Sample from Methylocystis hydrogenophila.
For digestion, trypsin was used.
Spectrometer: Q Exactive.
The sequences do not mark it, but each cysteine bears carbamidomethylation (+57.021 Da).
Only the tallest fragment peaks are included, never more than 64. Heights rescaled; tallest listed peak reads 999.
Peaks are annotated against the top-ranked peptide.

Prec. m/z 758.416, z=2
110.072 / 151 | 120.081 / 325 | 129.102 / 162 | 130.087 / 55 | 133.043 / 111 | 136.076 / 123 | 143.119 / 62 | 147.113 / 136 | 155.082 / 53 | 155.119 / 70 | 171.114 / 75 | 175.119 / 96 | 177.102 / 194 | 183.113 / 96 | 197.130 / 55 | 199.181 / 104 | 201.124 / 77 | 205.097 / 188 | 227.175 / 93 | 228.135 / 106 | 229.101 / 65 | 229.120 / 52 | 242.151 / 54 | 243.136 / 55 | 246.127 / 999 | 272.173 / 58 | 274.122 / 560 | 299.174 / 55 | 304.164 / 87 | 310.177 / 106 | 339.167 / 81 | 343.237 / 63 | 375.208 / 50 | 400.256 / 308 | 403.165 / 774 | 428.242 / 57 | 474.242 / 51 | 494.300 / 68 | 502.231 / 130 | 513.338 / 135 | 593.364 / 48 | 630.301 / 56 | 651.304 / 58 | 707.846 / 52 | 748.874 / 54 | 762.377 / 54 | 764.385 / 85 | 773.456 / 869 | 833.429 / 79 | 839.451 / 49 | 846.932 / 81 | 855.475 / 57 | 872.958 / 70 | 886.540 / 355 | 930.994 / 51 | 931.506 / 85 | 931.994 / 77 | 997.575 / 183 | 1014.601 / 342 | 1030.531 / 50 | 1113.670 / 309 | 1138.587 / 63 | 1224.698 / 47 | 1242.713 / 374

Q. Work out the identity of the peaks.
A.
  147.113 y1
  343.237 y3
  400.256 y4
  513.338 y5
  773.456 y7
  886.540 y8
  1014.601 y9
  1113.670 y10
  1242.713 y11
  274.122 b2
  403.165 b3
  502.231 b4
  129.102 y1-18
  130.087 y1-17
  997.575 y9-17
  1224.698 y11-18
  133.043 a1
  246.127 a2
  474.242 a4
  143.119 int LG-28
  155.082 int GP
  171.114 int LG
  197.130 int PV
  201.124 int EV-28
  228.135 int VQ
  229.120 int EV
  242.151 int QL
  243.136 int LE
  136.076 imm(Y)

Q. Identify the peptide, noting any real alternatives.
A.
  CLEVQLPYLGPVK (confidence 0.99)